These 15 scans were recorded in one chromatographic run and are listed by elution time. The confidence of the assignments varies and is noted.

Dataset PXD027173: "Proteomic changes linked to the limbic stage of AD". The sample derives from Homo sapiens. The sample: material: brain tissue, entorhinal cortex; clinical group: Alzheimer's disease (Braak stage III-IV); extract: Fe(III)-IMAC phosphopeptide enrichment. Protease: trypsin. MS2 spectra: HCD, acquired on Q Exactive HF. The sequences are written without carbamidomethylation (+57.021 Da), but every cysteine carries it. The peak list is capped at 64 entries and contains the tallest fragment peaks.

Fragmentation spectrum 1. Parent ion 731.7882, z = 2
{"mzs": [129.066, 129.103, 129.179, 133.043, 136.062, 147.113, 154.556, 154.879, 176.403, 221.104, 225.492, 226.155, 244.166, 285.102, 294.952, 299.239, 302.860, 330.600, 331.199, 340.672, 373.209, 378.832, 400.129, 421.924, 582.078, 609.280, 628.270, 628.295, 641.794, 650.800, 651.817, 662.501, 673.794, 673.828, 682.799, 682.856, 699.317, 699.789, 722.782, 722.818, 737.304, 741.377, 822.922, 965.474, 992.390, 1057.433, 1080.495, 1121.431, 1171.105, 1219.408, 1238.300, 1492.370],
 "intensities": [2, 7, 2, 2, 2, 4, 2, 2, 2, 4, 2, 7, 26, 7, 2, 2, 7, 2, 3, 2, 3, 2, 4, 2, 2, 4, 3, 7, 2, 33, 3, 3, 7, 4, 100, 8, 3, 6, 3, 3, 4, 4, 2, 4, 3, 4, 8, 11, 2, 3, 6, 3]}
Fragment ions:
mz,ion
682.799,p-H3PO4^2
244.166,y2
1121.431,b10-H3PO4
1080.495,y10-H3PO4
285.102,b2
129.103,y1-H2O
226.155,y2-H2O
628.295,y6-H3PO4
699.789,p-CH4SO^2
400.129,b3
741.377,y7-H3PO4
221.104,b2-CH4SO
609.280,y11-H3PO4^2
737.304,b6
147.113,y1
965.474,y9-H3PO4
373.209,y3
1219.408,b10
722.782,p-H2O^2
992.390,b9-H3PO4
Match: M(ox)HDSHLGS(ph)EEPK 0.99
Monoisotopic mass: 1461.5596 Da
Protein: Excitatory amino acid transporter 2 (SLC1A2, P43004)
Position in protein: 18-29

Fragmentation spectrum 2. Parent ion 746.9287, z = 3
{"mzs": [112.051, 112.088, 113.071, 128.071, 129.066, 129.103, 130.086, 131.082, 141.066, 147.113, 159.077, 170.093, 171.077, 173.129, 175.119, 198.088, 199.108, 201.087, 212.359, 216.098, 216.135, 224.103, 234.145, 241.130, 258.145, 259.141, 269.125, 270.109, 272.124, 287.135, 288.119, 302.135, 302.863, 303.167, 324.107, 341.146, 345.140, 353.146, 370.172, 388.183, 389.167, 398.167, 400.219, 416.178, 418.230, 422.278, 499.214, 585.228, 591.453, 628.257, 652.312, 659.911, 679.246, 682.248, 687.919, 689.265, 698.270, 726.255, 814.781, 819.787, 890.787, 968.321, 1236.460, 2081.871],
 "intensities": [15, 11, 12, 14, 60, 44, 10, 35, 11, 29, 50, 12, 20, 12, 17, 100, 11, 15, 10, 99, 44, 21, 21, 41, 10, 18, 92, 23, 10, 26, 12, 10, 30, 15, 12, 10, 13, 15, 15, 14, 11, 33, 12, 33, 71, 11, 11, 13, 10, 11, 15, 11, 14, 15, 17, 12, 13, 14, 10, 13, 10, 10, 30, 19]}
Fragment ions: nothing assigned
Match: not identified

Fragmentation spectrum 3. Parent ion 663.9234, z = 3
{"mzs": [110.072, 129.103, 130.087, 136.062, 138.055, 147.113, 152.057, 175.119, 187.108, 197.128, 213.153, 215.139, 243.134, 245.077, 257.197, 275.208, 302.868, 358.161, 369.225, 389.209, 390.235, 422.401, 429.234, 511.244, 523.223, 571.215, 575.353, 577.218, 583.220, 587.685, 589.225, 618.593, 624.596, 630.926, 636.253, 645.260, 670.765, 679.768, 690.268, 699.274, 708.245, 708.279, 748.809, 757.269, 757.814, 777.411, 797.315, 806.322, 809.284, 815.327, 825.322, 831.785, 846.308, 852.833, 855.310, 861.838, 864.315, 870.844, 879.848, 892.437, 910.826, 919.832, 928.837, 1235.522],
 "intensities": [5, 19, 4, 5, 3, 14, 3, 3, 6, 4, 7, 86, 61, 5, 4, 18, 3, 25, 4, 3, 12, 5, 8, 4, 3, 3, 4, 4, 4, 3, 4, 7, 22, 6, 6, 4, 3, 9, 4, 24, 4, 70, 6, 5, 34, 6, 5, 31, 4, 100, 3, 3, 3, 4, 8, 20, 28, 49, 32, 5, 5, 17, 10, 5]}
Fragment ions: nothing assigned
Match: no peptide assigned

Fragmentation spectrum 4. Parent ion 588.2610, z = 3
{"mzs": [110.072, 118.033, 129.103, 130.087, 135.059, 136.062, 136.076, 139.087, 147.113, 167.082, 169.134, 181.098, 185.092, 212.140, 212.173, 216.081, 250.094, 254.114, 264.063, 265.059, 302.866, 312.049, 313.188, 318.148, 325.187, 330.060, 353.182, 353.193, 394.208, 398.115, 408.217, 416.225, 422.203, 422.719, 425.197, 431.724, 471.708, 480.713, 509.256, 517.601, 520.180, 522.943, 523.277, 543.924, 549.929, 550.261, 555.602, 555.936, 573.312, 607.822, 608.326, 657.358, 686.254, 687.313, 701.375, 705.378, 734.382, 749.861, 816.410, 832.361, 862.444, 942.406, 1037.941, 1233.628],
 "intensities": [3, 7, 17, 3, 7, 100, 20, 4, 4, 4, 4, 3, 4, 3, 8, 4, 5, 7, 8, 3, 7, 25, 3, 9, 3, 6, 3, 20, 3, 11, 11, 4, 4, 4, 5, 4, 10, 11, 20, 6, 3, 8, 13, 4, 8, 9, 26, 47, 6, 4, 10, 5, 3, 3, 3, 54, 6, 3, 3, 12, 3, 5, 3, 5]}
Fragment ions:
mz,ion
705.378,y7
555.936,p-H3PO4^3 M+1
555.602,p-H3PO4^3
509.256,y5
353.193,y7^2
129.103,y1-H2O
832.361,b8-H3PO4
480.713,b9-H3PO4^2
408.217,y8-H2O^2
608.326,y6
254.114,b3-H3PO4
573.312,y11^2
657.358,y13-H3PO4^2
167.082,b2-H3PO4
147.113,y1
607.822,y12-H3PO4^2
520.180,b5-H3PO4
353.182,b4-H3PO4
313.188,PSK internal
130.087,y1-NH3
325.187,QPV internal
749.861,y14^2
816.410,y8-NH3
265.059,b2
Match: S(ph)PSVS(ph)PSKQPVSTSSK 0.98
Monoisotopic mass: 1761.7587 Da
Protein: Syndetin (VPS50, Q96JG6)
Position in protein: 494-509

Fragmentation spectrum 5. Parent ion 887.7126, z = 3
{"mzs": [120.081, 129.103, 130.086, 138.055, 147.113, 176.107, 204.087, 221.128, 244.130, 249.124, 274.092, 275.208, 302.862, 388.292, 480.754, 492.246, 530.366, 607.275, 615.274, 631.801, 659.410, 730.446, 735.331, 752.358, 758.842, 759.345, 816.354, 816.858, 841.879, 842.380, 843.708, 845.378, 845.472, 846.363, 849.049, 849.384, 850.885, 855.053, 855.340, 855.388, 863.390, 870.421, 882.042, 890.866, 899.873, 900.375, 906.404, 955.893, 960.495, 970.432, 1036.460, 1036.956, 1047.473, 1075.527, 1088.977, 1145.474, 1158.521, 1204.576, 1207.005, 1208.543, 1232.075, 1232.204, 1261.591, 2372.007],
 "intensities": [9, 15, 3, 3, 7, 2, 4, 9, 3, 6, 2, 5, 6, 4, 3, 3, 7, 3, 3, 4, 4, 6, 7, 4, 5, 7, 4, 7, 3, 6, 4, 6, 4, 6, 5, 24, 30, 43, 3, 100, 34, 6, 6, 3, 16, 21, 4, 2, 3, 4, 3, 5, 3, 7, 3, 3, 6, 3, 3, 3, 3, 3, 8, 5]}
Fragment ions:
mz,ion
855.388,p-H3PO4^3 M+1
855.053,p-H3PO4^3
863.390,b7
850.885,y17-H3PO4^2
900.375,y17^2 M+1
899.873,y17^2
129.103,y1-H2O
120.081,imm(F)
221.128,a2
1261.591,y12
759.345,y15-H3PO4^2 M+1
1075.527,y10
530.366,y5
735.331,b6
147.113,y1
846.363,b7-NH3
730.446,y7
882.042,p-NH3^3
249.124,b2
845.378,b7-H2O
758.842,y15-H3PO4^2
275.208,y2
1036.956,y20-H3PO4^2 M+1
845.472,y8
388.292,y3
659.410,y6
130.086,y1-NH3
960.495,y9
1036.460,y20-H3PO4^2
1204.576,y11
244.130,DK internal
1047.473,b9
1208.543,y23-H3PO4^2
1207.005,y22^2
607.275,b5
480.754,y9^2
890.866,y17-H2O^2
492.246,b4
Match: FTDKDQQPSGS(ph)EGEDDDAEAALKK 0.98
Monoisotopic mass: 2660.1127 Da
Protein: THUMP domain-containing protein 1 (THUMPD1, Q9NXG2)
Position in protein: 78-101

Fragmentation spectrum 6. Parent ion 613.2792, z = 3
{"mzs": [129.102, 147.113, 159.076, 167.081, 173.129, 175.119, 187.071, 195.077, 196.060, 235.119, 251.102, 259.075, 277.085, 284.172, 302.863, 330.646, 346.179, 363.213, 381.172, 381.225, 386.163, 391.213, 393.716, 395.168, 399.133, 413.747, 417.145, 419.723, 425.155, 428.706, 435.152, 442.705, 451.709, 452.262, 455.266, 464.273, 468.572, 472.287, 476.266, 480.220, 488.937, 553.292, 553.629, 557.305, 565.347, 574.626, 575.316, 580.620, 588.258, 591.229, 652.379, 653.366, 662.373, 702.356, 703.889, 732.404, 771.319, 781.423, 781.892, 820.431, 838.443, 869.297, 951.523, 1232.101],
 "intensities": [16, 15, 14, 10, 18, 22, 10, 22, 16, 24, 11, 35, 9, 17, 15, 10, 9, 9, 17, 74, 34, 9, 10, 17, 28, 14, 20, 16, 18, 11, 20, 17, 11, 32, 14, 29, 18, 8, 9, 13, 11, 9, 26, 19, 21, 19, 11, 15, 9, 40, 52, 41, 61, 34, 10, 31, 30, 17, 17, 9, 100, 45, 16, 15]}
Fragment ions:
mz,ion
838.443,y8
381.225,y3
652.379,y6
869.297,b7-H2O
591.229,b5-H3PO4
452.262,y4
235.119,PH internal
565.347,y5
435.152,b7-H2O^2
425.155,b3
781.423,y7
395.168,b7-H3PO4^2
284.172,y2
129.102,y1-H2O
419.723,y8^2
951.523,y9
147.113,y1
580.620,p-H3PO4^3
159.076,GE-CO internal
480.220,b9-H3PO4^2
451.709,b8-H3PO4^2
575.316,y11^2
187.071,GE internal
391.213,y7^2
363.213,y3-H2O
820.431,y8-H2O
588.258,b11-H3PO4^2
476.266,y9^2
Match: TRS(ph)PS(ph)PTLGESLAPHK 0.60 or T(ph)RSPS(ph)PTLGESLAPHK 0.35
Protein: Pleckstrin homology-like domain family B member 1 (PHLDB1, Q86UU1)
Position in protein: 516-531

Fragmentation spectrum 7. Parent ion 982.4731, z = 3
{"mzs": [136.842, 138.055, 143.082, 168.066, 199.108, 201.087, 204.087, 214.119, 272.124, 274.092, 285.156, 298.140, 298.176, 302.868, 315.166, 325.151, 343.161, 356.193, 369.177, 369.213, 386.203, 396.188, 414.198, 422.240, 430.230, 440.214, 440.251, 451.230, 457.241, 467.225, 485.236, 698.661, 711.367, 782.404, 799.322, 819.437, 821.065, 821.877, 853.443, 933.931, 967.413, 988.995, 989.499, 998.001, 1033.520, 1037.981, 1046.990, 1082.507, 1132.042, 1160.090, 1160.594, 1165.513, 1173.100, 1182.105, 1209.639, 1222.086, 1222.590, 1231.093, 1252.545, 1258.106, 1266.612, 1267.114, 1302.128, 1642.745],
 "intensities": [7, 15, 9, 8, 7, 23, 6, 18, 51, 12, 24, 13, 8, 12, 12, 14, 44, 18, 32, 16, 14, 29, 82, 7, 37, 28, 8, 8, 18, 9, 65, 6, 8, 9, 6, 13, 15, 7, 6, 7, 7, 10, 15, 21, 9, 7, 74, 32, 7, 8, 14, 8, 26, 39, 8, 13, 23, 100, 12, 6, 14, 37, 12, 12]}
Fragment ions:
mz,ion
1231.093,y25^2
414.198,b5
1046.990,y21^2
485.236,b6
272.124,b3
343.161,b4
1182.105,y25-H3PO4^2
1267.114,y26^2 M+1
430.230,y4
1082.507,y22^2
396.188,b5-H2O
285.156,AAAA internal
1222.590,y25-NH3^2
201.087,b2
998.001,y21-H3PO4^2
214.119,AAA internal
457.241,a6
369.213,APTV internal
989.499,b12-H2O
386.203,a5
325.151,b4-H2O
1266.612,y26^2
1222.086,y25-H2O^2
1642.745,y16
315.166,y3-H2O
1302.128,y27^2
1252.545,y12
782.404,b9
143.082,AA internal
467.225,b6-H2O
1033.520,y22-H3PO4^2
1165.513,y11
298.176,PTV internal
451.230,PGPAQ internal
967.413,y9
1132.042,y23^2
821.877,y16^2
1037.981,y21-H2O^2
199.108,PT internal
1258.106,y26-NH3^2
853.443,b10
799.322,y7
Match: AEAAAAPTVAPGPAQPGHVSPTPATTS(ph)PGEK 0.70 or AEAAAAPTVAPGPAQPGHVSPTPAT(ph)TSPGEK 0.10 or AEAAAAPTVAPGPAQPGHVSPTPATT(ph)SPGEK 0.05
Protein: Numb-like protein (NUMBL, Q9Y6R0)
Position in protein: 244-274

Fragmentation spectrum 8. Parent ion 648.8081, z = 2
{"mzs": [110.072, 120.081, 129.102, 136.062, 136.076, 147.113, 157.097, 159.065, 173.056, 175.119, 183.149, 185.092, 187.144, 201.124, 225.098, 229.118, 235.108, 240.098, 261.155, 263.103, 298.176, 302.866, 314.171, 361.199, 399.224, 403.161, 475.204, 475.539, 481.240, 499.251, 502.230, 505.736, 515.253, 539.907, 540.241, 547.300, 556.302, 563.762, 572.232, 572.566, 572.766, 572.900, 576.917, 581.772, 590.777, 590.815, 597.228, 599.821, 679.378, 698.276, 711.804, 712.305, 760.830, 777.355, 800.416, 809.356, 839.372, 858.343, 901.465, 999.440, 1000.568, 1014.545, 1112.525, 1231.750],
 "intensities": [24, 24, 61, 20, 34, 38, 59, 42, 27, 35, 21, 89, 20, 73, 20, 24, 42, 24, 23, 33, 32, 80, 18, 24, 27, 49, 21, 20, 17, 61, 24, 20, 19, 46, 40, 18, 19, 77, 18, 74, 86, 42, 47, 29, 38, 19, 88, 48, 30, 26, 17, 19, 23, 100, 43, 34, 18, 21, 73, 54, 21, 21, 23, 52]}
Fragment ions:
mz,ion
185.092,b2
597.228,y5
901.465,y9-H3PO4
129.102,y1-H2O
499.251,y5-H3PO4
157.097,a2
999.440,y9
599.821,p-H3PO4^2
800.416,y8-H3PO4
147.113,y1
298.176,b3
399.224,b4
698.276,y6
1112.525,y10
1014.545,y10-H3PO4
556.302,y11-H3PO4^2
Match: SPITSLTPGES(ph)K 0.99
Monoisotopic mass: 1295.6010 Da
Protein: Synaptotagmin-11 (SYT11, Q9BT88)
Position in protein: 134-145

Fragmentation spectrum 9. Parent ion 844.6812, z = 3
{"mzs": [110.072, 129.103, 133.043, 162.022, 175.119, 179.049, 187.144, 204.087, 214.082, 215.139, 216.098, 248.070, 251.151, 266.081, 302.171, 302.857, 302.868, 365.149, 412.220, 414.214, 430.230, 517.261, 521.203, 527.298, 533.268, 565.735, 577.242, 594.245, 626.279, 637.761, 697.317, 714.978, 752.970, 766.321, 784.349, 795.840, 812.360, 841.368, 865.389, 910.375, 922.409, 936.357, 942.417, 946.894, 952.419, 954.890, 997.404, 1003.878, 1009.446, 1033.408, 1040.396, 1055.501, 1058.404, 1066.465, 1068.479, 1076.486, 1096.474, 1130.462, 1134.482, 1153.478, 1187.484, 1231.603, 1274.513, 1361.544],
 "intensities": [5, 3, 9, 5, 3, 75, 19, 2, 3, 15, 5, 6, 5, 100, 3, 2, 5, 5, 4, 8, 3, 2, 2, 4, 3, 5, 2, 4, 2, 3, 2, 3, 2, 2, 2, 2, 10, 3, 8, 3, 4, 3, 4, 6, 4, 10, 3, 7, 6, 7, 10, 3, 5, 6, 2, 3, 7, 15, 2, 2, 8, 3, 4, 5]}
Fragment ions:
mz,ion
266.081,y2
179.049,y1
187.144,a2
1130.462,y10
215.139,b2
1040.396,b10-H2O
133.043,imm(C(cam))
1187.484,y11
1033.408,y9
248.070,y2-H2O
1066.465,y10-CH4SO
216.098,SQ internal
565.735,y10^2
365.149,y3
1361.544,y13
1058.404,b10
110.072,imm(H)
1274.513,y12
594.245,y11^2
412.220,b4-H2O
430.230,b4
302.171,b3
637.761,y12^2
936.357,y8
517.261,b5
1153.478,b11-H2O
Match: TLSQSS(ph)ESGTLSSGPPGHTM(ox)EVSC 0.50 or TLSQSSES(ph)GTLSSGPPGHTM(ox)EVSC 0.45
Protein: Protein NDRG2 (NDRG2, Q9UN36)
Position in protein: 348-371

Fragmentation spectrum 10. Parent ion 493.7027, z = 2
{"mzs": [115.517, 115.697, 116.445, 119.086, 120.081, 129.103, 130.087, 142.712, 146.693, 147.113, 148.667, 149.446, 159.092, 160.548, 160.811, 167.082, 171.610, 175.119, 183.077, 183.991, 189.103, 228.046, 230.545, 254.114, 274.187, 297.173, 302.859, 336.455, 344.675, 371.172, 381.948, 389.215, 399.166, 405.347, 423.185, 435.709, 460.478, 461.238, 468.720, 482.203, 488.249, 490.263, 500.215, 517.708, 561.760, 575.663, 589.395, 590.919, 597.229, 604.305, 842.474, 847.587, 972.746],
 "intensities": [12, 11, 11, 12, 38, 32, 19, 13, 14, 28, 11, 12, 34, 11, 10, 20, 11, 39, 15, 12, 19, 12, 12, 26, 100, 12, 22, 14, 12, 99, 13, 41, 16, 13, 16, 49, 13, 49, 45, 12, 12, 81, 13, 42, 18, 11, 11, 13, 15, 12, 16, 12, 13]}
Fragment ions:
mz,ion
274.187,y2
490.263,y4
389.215,y3
175.119,y1
120.081,imm(F)
399.166,b4-H3PO4
183.077,b2
500.215,b5-H3PO4
Match: (pyro)-QAS(ph)FTDVR 0.99
Monoisotopic mass: 985.3906 Da
Protein: Intermembrane lipid transfer protein VPS13A (VPS13A, Q96RL7)
Position in protein: 1414-1421

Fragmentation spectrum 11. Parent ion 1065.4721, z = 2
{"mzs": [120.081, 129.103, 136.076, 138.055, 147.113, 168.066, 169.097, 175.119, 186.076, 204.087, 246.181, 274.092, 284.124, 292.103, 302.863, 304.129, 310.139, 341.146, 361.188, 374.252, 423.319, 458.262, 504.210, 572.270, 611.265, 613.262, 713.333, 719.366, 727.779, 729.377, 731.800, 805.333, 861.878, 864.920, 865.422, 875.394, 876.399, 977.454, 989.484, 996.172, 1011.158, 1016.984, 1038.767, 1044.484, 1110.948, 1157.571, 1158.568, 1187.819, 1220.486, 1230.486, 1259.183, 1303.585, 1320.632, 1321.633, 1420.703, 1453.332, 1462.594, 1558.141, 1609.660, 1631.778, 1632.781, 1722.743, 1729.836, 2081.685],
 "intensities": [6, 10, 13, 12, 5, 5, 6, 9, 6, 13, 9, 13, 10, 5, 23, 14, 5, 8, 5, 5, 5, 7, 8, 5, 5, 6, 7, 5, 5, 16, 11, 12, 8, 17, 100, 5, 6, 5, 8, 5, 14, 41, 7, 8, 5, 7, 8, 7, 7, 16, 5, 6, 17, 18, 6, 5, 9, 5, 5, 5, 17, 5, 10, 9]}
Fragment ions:
mz,ion
1321.633,y12 M+1
864.920,y16^2
1320.632,y12
729.377,y7
304.129,b3-H3PO4
136.076,imm(Y)
129.103,y1-H2O
246.181,y2
1158.568,y11 M+1
1044.484,y10
1157.571,y11
458.262,y4
1303.585,b12-H3PO4
613.262,b6-H3PO4
147.113,y1
875.394,b8-H3PO4
1631.778,y15
310.139,PPD internal
572.270,PPDVY internal
Match: YS(ph)APPDVYLDEAPSSPDVK 0.99
Monoisotopic mass: 2128.9242 Da
Protein: Serine/threonine-protein kinase WNK2 (WNK2, Q9Y3S1)
Position in protein: 1804-1822

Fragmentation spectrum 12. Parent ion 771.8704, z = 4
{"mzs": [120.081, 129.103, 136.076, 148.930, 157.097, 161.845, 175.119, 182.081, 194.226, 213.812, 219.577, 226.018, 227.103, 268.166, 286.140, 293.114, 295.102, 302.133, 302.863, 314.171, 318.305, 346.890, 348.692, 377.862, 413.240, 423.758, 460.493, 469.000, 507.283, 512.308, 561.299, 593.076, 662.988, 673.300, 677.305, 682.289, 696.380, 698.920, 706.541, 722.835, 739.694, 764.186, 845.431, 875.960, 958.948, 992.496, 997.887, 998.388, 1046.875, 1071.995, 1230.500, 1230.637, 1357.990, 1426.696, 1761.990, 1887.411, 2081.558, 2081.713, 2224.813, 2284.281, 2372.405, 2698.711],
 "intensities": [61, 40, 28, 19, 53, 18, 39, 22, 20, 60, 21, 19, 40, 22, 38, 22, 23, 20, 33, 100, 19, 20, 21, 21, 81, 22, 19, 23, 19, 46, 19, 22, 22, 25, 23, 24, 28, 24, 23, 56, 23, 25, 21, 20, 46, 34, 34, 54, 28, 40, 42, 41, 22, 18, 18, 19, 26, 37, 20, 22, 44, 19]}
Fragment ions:
mz,ion
314.171,b3
413.240,b4
958.948,y19^2
512.308,b5
1071.995,y21^2
175.119,y1
286.140,TSP internal
696.380,y6
348.692,y6^2
302.133,EAT internal
Match: (ac)-ATVVVEATEPEPSGS(ph)IANPAASTSPSLSHR 0.20 or (ac)-ATVVVEATEPEPS(ph)GSIANPAASTSPSLSHR 0.15 or (ac)-ATVVVEATEPEPSGSIANPAAS(ph)TSPSLSHR 0.10 or (ac)-ATVVVEATEPEPSGSIANPAASTS(ph)PSLSHR 0.05

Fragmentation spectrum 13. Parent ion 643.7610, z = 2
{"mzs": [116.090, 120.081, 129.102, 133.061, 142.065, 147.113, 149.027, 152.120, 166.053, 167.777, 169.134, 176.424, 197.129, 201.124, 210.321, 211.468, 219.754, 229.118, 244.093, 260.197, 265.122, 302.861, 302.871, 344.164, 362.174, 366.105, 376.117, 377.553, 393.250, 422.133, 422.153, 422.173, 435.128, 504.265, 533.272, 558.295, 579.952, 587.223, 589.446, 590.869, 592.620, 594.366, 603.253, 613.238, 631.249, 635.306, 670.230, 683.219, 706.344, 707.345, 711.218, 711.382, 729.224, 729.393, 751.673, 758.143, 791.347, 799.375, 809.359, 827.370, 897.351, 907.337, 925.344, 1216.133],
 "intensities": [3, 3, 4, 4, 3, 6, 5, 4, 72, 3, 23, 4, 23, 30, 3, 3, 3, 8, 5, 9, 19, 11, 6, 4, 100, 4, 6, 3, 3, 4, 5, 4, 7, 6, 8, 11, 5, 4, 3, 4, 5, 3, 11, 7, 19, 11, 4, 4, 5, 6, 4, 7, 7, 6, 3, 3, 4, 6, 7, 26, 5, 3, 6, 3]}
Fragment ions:
mz,ion
362.174,y3
166.053,y1
201.124,y2-CH4SO
827.370,b8-H3PO4
169.134,PV-CO internal
197.129,PV internal
265.122,y2
631.249,b6-H3PO4
558.295,y5
435.128,b4-H3PO4
729.224,b6
925.344,b8
897.351,a8
344.164,y3-H2O
711.218,b6-H2O
366.105,b3
393.250,PVPV internal
907.337,b8-H2O
Match: S(ph)PTS(ph)PVPVPVM(ox) 0.85 or SPT(ph)S(ph)PVPVPVM(ox) 0.15
Monoisotopic mass: 1285.5067 Da
Protein: Protein kinase C gamma type (PRKCG, P05129)
Position in protein: 687-697

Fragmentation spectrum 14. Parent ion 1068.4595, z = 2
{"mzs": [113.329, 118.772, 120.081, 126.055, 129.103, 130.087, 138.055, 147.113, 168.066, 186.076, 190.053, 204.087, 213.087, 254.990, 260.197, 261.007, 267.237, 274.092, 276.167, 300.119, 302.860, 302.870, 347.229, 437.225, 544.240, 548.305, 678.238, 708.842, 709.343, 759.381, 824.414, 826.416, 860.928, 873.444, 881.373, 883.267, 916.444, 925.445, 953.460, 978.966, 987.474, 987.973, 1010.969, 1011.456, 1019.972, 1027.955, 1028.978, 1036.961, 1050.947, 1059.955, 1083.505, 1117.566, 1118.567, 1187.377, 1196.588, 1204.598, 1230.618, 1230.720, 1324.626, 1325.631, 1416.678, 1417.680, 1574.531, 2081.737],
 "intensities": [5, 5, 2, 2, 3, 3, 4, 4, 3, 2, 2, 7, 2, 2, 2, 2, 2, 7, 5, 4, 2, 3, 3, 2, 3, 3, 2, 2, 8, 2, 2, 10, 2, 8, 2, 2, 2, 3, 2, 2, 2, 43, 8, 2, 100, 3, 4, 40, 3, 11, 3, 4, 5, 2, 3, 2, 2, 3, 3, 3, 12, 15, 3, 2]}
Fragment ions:
mz,ion
1059.955,p-NH3^2
147.113,y1
347.229,y3
548.305,y5
1325.631,y11 M+1
1324.626,y11
129.103,y1-H2O
130.087,y1-NH3
120.081,imm(F)
190.053,b1
953.460,y8
260.197,y2
824.414,y7
Match: (ac)-M(ox)ES(ph)PTKEIEEFESNSLK 0.50 or (ac)-M(ox)ESPT(ph)KEIEEFESNSLK 0.40
Protein: Dual specificity calcium/calmodulin-dependent 3',5'-cyclic nucleotide phosphodiesterase 1C (PDE1C, Q14123)
Position in protein: 1-17

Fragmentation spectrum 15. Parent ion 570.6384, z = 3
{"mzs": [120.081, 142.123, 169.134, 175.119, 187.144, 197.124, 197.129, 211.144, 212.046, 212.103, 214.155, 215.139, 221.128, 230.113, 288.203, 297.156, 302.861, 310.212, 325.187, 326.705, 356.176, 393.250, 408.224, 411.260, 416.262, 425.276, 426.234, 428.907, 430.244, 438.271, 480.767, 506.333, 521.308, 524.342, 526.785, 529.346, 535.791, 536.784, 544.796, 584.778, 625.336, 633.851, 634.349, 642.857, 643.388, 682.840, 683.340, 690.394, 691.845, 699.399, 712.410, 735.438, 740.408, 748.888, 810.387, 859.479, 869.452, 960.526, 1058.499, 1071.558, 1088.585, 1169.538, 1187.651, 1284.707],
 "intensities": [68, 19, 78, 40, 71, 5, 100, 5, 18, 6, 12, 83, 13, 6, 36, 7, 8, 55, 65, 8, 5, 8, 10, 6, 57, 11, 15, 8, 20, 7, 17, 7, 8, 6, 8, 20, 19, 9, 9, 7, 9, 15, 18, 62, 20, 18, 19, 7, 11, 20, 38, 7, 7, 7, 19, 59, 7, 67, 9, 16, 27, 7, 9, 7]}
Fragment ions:
mz,ion
197.129,b2-H2O
215.139,b2
187.144,a2
120.081,imm(F)
960.526,y8-H3PO4
325.187,PVQ internal
642.857,y11-H3PO4^2
859.479,y7-H3PO4
416.262,y3
310.212,b3-H2O
175.119,y1
712.410,y6-H3PO4
288.203,y2
1088.585,y9-H3PO4
430.244,y7-H3PO4^2
643.388,y5
699.399,y12-H3PO4^2
529.346,y4
683.340,y11-H2O^2 M+1
810.387,y6
682.840,y11-H2O^2
480.767,y8-H3PO4^2
426.234,PVQT internal
691.845,y11^2
425.276,b4
1058.499,y8
1187.651,y10-H3PO4
544.796,y9-H3PO4^2
506.333,b5-H2O
1284.707,y11-H3PO4
438.271,IPVQ internal
584.778,y9-H2O^2
735.438,b7-H2O
1169.538,y9-NH3
230.113,QT internal
411.260,TIPV internal
212.103,QT-H2O internal
524.342,b5
211.144,IP internal
Match: ITIPVQTFS(ph)NLQIR 0.99
Monoisotopic mass: 1708.8913 Da
Protein: Glial fibrillary acidic protein (GFAP, P14136)
Position in protein: 377-390